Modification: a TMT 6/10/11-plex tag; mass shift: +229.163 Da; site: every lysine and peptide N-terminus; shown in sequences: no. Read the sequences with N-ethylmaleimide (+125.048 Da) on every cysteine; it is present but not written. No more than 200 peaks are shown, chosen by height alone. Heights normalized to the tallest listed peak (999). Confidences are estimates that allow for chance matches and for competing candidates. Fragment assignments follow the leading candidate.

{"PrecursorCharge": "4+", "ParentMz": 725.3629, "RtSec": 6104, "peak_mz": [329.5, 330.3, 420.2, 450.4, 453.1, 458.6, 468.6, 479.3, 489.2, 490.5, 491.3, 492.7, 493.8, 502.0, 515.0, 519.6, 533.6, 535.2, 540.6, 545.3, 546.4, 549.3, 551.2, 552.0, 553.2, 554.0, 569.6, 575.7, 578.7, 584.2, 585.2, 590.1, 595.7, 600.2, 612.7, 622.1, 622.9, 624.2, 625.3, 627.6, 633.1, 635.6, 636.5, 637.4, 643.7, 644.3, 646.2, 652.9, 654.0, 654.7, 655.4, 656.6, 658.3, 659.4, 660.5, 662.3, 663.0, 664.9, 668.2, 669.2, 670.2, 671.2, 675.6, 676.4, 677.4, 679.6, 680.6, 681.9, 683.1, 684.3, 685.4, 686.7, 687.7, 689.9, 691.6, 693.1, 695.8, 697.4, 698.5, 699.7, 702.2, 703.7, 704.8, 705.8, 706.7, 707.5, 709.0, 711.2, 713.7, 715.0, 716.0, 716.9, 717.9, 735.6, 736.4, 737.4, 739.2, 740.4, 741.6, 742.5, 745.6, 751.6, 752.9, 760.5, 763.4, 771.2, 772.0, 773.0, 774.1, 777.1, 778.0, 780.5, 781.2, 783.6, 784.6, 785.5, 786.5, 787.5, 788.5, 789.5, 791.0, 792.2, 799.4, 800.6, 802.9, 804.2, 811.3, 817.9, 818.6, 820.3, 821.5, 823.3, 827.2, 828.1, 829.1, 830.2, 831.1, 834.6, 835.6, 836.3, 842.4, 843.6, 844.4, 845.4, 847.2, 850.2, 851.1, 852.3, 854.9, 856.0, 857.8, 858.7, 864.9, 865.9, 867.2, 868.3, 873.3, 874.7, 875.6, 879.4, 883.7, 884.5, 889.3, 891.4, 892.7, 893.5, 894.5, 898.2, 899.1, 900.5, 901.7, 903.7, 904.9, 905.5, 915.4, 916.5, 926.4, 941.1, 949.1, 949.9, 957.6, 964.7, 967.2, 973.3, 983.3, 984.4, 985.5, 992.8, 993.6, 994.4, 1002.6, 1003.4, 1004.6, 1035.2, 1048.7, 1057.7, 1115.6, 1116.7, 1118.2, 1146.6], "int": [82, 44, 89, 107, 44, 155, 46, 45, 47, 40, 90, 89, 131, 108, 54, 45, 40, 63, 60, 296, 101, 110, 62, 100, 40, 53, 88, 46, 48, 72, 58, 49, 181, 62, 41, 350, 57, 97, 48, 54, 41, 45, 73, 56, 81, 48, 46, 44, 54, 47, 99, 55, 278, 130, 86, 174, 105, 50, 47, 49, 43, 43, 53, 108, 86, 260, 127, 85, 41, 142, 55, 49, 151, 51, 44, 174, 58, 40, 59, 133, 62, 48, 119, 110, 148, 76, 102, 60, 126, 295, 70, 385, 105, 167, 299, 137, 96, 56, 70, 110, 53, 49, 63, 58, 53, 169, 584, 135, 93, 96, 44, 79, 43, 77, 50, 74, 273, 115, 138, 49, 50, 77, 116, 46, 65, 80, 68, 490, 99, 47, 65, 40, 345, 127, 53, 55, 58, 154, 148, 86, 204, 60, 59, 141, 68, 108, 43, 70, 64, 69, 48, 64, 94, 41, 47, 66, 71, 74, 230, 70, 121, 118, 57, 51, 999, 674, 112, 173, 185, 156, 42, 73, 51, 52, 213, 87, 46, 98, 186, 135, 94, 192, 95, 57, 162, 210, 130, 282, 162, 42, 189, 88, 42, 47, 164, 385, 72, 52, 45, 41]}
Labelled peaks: y3 (420.2), y4 (535.2), y7 (850.2), y10^2 (622.1), y15^2 (892.7), y16^2 (949.1), y17^2 (992.8), b3 (545.3), b4 (658.3), b5 (786.5), b6 (915.4), b7 (1002.6), b8 (1115.6), b11^2 (715.0), b20^3 (827.2), b3 13C (546.4), b4 13C (659.4), b5 13C (787.5), y7 13C (851.1), b6 13C (916.5), b7 13C (1003.4), b8 13C (1116.7)
Interpretation: LSDLQESINQALDHVRDAEDMNR, probability 0.99
Mods: only the fixed ones; Monoisotopic mass: 2897.4140 Da; Precursor error: +2.9 ppm; Intensity explained: 21%; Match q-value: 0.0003; Protein: Laminin subunit alpha-4 (Lama4, P97927); Position in protein: 478-500; Species: Mus musculus; Measured neutral mass: 2897.422 Da

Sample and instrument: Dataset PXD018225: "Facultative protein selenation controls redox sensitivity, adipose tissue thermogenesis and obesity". Taxonomy: Mus musculus. Protease: trypsin. Fragmentation was carried out by CID, with LTQ Orbitrap Velos as the instrument. MS2 resolution: low (0.5 m/z tolerance).